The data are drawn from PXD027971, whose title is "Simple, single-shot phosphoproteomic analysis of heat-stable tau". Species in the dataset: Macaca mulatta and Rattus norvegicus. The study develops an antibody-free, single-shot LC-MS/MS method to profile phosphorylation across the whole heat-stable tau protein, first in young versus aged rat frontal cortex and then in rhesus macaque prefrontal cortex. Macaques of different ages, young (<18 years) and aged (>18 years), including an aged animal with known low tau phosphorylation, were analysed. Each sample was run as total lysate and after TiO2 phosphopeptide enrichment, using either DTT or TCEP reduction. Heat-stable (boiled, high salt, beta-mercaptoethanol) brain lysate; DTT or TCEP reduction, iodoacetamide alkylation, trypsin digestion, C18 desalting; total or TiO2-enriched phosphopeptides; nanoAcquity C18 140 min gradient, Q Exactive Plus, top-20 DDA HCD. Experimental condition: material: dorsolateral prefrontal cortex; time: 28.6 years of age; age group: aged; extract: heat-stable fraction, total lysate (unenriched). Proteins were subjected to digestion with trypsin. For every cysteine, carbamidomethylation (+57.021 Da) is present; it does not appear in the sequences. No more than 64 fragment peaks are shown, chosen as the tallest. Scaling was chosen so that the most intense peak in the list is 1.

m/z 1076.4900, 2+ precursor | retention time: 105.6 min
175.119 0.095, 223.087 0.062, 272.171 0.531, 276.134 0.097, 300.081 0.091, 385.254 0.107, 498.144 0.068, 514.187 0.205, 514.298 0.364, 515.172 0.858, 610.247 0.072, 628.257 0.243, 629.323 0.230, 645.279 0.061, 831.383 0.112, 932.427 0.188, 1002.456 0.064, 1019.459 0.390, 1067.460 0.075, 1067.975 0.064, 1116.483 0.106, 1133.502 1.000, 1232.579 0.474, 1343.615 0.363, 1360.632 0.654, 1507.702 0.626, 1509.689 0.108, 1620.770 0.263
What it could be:
1) QSSNDLFQVNSTSDDEIPR (secure, 99%)
Modified residues: none
Chemical formula: C88H138N26O37
Theoretical neutral mass: 2150.9716 Da
Mass error: -2.9 ppm
Cleavages seen: 13 of 18
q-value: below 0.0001
Observed mass: 2150.965 Da
Peak identities:
mz,ion
175.12,y1
272.17,y2
385.25,y3
514.30,y4
629.32,y5
831.38,y7
932.43,y8
1232.58,y11
1360.63,y12
1507.70,y13
1620.77,y14
645.28,b6
1019.46,b9
1133.50,b10
1343.62,y12-NH3
514.19,b5-H2O
515.17,b5-NH3
628.26,b6-NH3
1002.46,b9-NH3
1116.48,b10-NH3
1067.98,precursor-NH3²⁺
276.13,FQ internal